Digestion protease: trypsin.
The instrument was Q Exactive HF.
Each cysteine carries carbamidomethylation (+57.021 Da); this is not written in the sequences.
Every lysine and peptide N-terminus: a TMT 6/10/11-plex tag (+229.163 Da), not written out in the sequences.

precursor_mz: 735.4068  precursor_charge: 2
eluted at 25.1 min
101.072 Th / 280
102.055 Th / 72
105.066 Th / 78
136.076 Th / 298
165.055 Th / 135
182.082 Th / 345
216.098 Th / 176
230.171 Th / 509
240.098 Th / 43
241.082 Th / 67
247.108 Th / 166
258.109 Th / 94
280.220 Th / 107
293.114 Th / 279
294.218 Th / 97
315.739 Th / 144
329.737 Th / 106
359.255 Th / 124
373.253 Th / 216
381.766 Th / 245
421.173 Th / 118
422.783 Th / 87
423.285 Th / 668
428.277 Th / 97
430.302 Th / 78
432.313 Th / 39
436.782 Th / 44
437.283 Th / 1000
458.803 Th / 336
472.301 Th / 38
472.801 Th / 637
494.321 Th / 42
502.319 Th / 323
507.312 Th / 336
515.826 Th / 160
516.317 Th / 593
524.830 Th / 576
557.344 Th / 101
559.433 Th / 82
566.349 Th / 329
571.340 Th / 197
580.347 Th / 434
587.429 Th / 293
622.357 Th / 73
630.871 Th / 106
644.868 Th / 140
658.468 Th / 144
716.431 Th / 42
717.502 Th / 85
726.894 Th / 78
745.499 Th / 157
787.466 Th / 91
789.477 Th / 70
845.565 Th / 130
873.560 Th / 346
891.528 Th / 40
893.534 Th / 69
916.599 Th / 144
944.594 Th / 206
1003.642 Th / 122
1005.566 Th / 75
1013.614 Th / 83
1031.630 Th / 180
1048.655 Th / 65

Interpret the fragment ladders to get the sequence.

The neutral mass calculated from the precursor m/z 735.4068 and charge 2+ is 1468.799 Da.

Reading from the N-terminal end, the b series starts at a proton (1.007):
b1 587.429: +586.422 = K(+229.16) with the terminal +229.16
b2 658.468: +71.039 = A
b3 745.499: +87.031 = S
b4 873.560: +128.061 = Q
b5 944.594: +71.034 = A
b6 1031.630: +87.036 = S
Whole peptide (MH+, less water) minus the last b ion: 420.17 = unidentified residues

Result: KASQAS[gap 420.17], incomplete where a mass is shown.

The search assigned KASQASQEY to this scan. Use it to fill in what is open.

420.17 Da is QEY, whose residues add up to 420.164.
Calculated mass 1468.793 Da; observed 1468.799 Da.

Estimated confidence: near certain, 99%
Peak annotations: 101.072 -> imm(Q); 102.055 -> imm(E); 136.076 -> imm(Y); 182.082 -> y1; 216.098 -> SQ internal; 230.171 -> cleaved tag; 240.098 -> QE-H2O internal; 258.109 -> QE internal; 293.114 -> y2-H2O; 421.173 -> y3-H2O; 428.277 -> b4-H2O++; 437.283 -> b4++; 472.801 -> b5++; 507.312 -> b6-H2O++; 516.317 -> b6++; 559.433 -> a1; 571.340 -> b7-H2O++; 580.347 -> b7++; 587.429 -> b1; 644.868 -> b8++; 658.468 -> b2; 717.502 -> a3; 726.894 -> prec-NH3++; 745.499 -> b3; 845.565 -> a4; 873.560 -> b4; 916.599 -> a5; 944.594 -> b5; 1013.614 -> b6-H2O; 1031.630 -> b6